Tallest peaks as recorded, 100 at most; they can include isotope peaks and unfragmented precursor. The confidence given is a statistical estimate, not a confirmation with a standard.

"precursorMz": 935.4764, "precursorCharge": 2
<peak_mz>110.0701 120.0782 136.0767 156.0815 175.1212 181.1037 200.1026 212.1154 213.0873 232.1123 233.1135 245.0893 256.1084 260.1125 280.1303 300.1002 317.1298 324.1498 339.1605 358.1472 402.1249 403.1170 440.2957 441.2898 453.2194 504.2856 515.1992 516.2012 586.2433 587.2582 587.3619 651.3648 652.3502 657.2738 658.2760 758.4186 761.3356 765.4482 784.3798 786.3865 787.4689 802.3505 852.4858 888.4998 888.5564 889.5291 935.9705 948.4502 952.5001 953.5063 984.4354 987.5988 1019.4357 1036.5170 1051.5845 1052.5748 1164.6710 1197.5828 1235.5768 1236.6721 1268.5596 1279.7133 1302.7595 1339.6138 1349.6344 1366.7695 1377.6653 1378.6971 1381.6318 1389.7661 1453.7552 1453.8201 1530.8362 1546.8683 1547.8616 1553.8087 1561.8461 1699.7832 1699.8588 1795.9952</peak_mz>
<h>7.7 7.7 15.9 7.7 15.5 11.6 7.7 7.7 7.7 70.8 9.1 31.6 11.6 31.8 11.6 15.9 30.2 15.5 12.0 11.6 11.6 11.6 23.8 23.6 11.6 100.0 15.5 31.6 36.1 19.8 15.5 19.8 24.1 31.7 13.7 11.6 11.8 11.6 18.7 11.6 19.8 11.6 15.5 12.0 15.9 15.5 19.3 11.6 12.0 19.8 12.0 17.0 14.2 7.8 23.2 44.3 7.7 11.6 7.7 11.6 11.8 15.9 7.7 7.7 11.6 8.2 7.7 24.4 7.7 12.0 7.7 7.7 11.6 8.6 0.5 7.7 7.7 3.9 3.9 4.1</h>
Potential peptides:
* C(+57.02)VGTSSNLVTSLFPM(+15.99)LK: 0.90
PTMs: carbamidomethylation on C1 and oxidation on M15 | Intensity explained: 26% | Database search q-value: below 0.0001
Fragment ions:
- y4, 504.2856
- y5, 651.3648
- y8, 952.5001
- y9, 1051.5845
- y10, 1164.6710
- y14, 1553.8087
- b3, 317.1298
- y7-CH4SO, 787.4689
- b8-NH3, 802.3505
- b13-NH3, 1349.6344
- a2, 232.1123
- Imm-F, 120.0782
- a2 iso1, 233.1135

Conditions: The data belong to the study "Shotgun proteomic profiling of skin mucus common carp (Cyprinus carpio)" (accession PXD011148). In terms of species, the sample is from Cyprinus carpio. Experimental condition: material: skin mucus; treatment: Ichthyophthirius multifiliis exposure by cohabitation; time: 9 days post-exposure; group: exposed 9 days. Digested with trypsin. Measured on TripleTOF 5600.